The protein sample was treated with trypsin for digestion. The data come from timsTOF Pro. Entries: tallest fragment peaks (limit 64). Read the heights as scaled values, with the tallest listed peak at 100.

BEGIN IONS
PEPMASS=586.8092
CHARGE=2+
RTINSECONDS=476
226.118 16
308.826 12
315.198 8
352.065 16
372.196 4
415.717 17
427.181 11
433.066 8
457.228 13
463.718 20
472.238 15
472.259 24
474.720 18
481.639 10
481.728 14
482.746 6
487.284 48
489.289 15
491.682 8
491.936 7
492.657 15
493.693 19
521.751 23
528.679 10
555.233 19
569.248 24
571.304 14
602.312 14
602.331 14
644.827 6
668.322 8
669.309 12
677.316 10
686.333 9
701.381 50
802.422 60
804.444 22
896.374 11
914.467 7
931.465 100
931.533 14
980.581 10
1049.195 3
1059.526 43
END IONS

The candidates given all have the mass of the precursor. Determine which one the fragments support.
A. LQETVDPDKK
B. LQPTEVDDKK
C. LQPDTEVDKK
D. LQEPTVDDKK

The answer is LQETVDPDKK, option A. b and y ions that find a matching peak: 9 for A, 2 for B, 2 for C and 3 for D.

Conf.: confident, 99%
Peaks accounted for: y8 931.47; y7 802.42; y6 701.38; y4 487.28; y9 1059.53; y9-NH3++ 521.75; b4 472.24; b5 571.30; y5 602.31; y8-H2O++ 457.23; b6-NH3 669.31; internal-VDPD 427.18; b6 686.33; b6-H2O 668.32